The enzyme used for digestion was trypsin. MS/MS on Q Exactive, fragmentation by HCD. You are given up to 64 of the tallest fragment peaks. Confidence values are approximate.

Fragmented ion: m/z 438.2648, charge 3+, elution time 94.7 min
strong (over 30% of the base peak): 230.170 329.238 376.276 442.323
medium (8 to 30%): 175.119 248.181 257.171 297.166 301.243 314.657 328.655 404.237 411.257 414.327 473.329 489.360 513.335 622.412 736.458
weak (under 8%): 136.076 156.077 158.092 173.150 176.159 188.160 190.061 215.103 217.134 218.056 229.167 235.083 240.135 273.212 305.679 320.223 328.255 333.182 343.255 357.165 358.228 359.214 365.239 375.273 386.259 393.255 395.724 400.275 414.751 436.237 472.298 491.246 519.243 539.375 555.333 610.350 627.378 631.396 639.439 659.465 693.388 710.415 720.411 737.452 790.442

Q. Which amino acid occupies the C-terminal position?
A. Residue: lysine (K).

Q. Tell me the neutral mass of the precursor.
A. 1311.773 Da. Working: subtract the proton mass 1.00728 from the m/z, then multiply by 3.

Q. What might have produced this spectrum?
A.
1. (tmt)-VLPM(ox)NHK(tmt) - very high, 98%

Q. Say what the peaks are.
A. y1 at 376.276, y2 at 513.335, y2 2+ at 257.171, y3 at 627.378, y5 2+ at 436.237, b1 at 329.238, b2 at 442.323, b3 at 539.375, y3-NH3 at 610.350, y3-NH3 2+ at 305.679, y4-CH4SO at 710.415, y5-CH4SO 2+ at 404.237, b4-CH4SO at 622.412, b5-CH4SO at 736.458, a1 at 301.243, a2 at 414.327, tag ion at 230.170

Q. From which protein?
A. 26S proteasome regulatory subunit 6A (PSMC3, P17980), residues 203 to 209.

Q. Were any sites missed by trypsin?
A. Count: 0.

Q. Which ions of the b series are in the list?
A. b1, b2 and b3.

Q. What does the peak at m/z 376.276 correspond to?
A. You are looking at y1 at m/z 376.276, which corresponds to the last residue (K), charge 1+.